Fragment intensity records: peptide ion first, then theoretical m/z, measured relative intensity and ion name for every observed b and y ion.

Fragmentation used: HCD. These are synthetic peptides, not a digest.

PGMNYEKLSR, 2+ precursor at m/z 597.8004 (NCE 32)
mass=155.08;height=860 b_2
mass=175.12;height=420 y_1
mass=262.15;height=240 y_2
mass=286.12;height=230 b_3
mass=375.24;height=280 y_3
mass=400.16;height=210 b_4
mass=455.24;height=280 y_7^2
mass=503.33;height=520 y_4
mass=520.76;height=450 y_8^2
mass=549.27;height=1000 y_9^2
mass=563.23;height=140 b_5
mass=632.37;height=680 y_5
mass=692.27;height=60 b_6
mass=795.44;height=680 y_6
mass=820.37;height=50 b_7
mass=909.48;height=950 y_7
mass=933.45;height=70 b_8
mass=1040.52;height=340 y_8
mass=1097.54;height=950 y_9

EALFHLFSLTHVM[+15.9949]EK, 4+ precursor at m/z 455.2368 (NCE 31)
mass=147.11;height=240 y_1
mass=201.09;height=30 b_2
mass=276.16;height=80 y_2
mass=330.16;height=380 y_5^2
mass=380.69;height=280 y_6^2
mass=423.19;height=270 y_3
mass=432.90;height=20 b_11^3
mass=437.23;height=90 y_7^2
mass=453.24;height=1000 y_11^3
mass=480.74;height=400 y_8^2
mass=502.26;height=780 y_12^3
mass=522.26;height=590 y_4
mass=539.95;height=170 y_13^3
mass=554.28;height=490 y_9^2
mass=563.63;height=60 y_14^3
mass=610.82;height=480 y_10^2
mass=659.32;height=450 y_5
mass=679.35;height=260 y_11^2
mass=752.88;height=30 y_12^2
mass=760.37;height=320 y_6
mass=873.45;height=90 y_7
mass=960.48;height=270 y_8
mass=1107.55;height=130 y_9

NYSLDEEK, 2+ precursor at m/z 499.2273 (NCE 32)
mass=147.11;height=300 y_1
mass=276.16;height=150 y_2
mass=278.11;height=160 b_2
mass=365.15;height=40 b_3
mass=405.20;height=90 y_3
mass=520.22;height=250 y_4
mass=633.31;height=240 y_5
mass=720.34;height=1000 y_6
mass=883.40;height=150 y_7

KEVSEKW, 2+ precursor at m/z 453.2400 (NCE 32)
mass=205.10;height=1000 y_1
mass=258.14;height=321 b_2
mass=333.19;height=643 y_2
mass=357.21;height=321 b_3
mass=444.25;height=393 b_4
mass=462.23;height=143 y_3
mass=549.27;height=464 y_4
mass=573.29;height=500 b_5
mass=648.34;height=536 y_5
mass=701.38;height=643 b_6
mass=777.38;height=464 y_6

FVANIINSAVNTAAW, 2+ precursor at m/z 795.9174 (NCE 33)
mass=205.10;height=1000 y_1
mass=247.14;height=450 b_2
mass=276.13;height=680 y_2
mass=318.18;height=170 b_3
mass=432.22;height=240 b_4
mass=448.22;height=20 y_4
mass=545.31;height=340 b_5
mass=658.39;height=110 b_6
mass=772.44;height=50 b_7
mass=859.47;height=70 b_8
mass=930.50;height=150 b_9
mass=1029.57;height=100 b_10
mass=1143.62;height=30 b_11

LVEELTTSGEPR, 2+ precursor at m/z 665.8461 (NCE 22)
mass=175.12;height=10 y_1
mass=213.16;height=570 b_2
mass=272.17;height=520 y_2
mass=342.20;height=200 b_3
mass=401.21;height=110 y_3
mass=430.73;height=20 y_8^2
mass=458.24;height=360 y_4
mass=471.24;height=370 b_4
mass=545.27;height=420 y_5
mass=559.77;height=320 y_10^2
mass=584.33;height=330 b_5
mass=609.30;height=60 y_11^2
mass=646.32;height=600 y_6
mass=685.38;height=170 b_6
mass=747.36;height=1000 y_7
mass=786.42;height=50 b_7
mass=860.45;height=390 y_8
mass=873.46;height=60 b_8
mass=930.48;height=30 b_9
mass=989.49;height=330 y_9
mass=1059.52;height=160 b_10
mass=1118.53;height=730 y_10
mass=1217.60;height=30 y_11

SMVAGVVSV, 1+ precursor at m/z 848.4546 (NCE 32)
mass=205.12;height=155 y_2
mass=219.08;height=433 b_2
mass=304.19;height=124 y_3
mass=318.15;height=505 b_3
mass=389.19;height=175 b_4
mass=403.26;height=10 y_4
mass=446.21;height=1000 b_5
mass=460.28;height=21 y_5
mass=531.31;height=21 y_6
mass=545.28;height=773 b_6
mass=644.34;height=93 b_7
mass=731.38;height=21 b_8

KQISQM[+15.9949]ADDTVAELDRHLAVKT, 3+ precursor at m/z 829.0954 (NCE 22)
mass=1119.56;height=1000 b_20^2

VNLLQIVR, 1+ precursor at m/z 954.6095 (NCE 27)
mass=175.12;height=1000 y_1
mass=214.12;height=130 b_2
mass=274.19;height=150 y_2
mass=327.20;height=530 b_3
mass=440.29;height=330 b_4
mass=568.35;height=550 b_5
mass=681.43;height=570 b_6
mass=780.50;height=260 b_7

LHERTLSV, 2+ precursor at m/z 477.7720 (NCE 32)
mass=118.09;height=70 y_1
mass=205.12;height=120 y_2
mass=251.15;height=290 b_2
mass=319.17;height=110 b_5^2
mass=375.72;height=70 b_6^2
mass=380.19;height=20 b_3
mass=419.23;height=100 b_7^2
mass=421.23;height=1000 y_7^2
mass=536.29;height=20 b_4
mass=575.35;height=100 y_5
mass=637.34;height=70 b_5
mass=704.39;height=650 y_6
mass=750.43;height=70 b_6
mass=837.46;height=30 b_7
mass=841.45;height=120 y_7

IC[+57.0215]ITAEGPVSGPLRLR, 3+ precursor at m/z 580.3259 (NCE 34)
mass=175.12;height=80 y_1
mass=274.12;height=380 b_2
mass=288.20;height=20 y_2
mass=387.21;height=30 b_3
mass=399.75;height=10 y_7^2
mass=497.81;height=60 y_9^2
mass=526.32;height=400 y_10^2
mass=590.84;height=170 y_11^2
mass=626.36;height=280 y_12^2
mass=676.89;height=1000 y_13^2
mass=711.46;height=20 y_6
mass=733.43;height=950 y_14^2
mass=798.49;height=20 y_7
mass=813.44;height=360 y_15^2
mass=1051.64;height=10 y_10

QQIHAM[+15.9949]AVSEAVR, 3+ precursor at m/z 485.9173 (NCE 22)
mass=175.12;height=13 y_1
mass=257.12;height=26 b_2
mass=281.15;height=90 y_5^2
mass=330.69;height=51 y_6^2
mass=345.22;height=103 y_3
mass=363.17;height=13 b_6^2
mass=398.69;height=90 b_7^2
mass=448.23;height=38 b_8^2
mass=475.24;height=51 y_9^2
mass=543.77;height=103 y_10^2
mass=561.30;height=1000 y_5
mass=600.31;height=231 y_11^2
mass=660.37;height=103 y_6
mass=664.34;height=38 y_12^2
mass=731.40;height=90 y_7
mass=878.44;height=103 y_8